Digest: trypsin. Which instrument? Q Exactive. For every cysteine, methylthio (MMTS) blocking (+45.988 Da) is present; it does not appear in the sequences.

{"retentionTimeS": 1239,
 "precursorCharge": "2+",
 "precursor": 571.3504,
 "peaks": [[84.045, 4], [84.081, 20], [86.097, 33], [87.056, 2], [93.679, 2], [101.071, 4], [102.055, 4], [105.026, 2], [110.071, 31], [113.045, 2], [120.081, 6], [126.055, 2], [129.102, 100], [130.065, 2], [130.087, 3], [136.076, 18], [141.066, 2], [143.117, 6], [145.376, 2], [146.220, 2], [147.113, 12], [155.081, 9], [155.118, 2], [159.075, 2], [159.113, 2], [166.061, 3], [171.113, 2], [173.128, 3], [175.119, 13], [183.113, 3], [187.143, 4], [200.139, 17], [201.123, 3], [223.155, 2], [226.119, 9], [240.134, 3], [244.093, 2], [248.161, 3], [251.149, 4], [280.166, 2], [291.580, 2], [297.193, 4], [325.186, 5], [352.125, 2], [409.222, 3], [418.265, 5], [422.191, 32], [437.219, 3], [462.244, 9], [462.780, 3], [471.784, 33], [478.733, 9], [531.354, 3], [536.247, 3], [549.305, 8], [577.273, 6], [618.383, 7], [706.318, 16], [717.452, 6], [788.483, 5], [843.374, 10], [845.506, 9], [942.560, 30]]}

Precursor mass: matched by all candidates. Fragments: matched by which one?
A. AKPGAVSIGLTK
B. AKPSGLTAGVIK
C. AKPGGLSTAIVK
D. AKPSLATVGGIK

Candidate A: AKPGAVSIGLTK. b and y ions with a match: 12 for A, 6 for B, 9 for C and 6 for D.

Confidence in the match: 99%
What each peak is: 147.113 (y1); 248.161 (y2); 418.265 (y4); 531.354 (y5); 618.383 (y6); 717.452 (y7); 788.483 (y8); 845.506 (y9); 942.560 (y10); 471.784 (y10^2+); 200.139 (b2); 297.193 (b3); 129.102 (y1-H2O); 130.087 (y1-NH3); 462.780 (y10-H2O^2+); 183.113 (b2-NH3); 280.166 (b3-NH3); 226.119 (int PGA); 325.186 (int PGAV); 84.081 (immonium K-NH3); 86.097 (immonium L/I)
Another precursor seems to contribute: ADIHEDWTR, charge 2, m/z 571.76; its peaks: 175.119 (y1); 462.244 (y3); 577.273 (y4); 706.318 (y5); 843.374 (y6)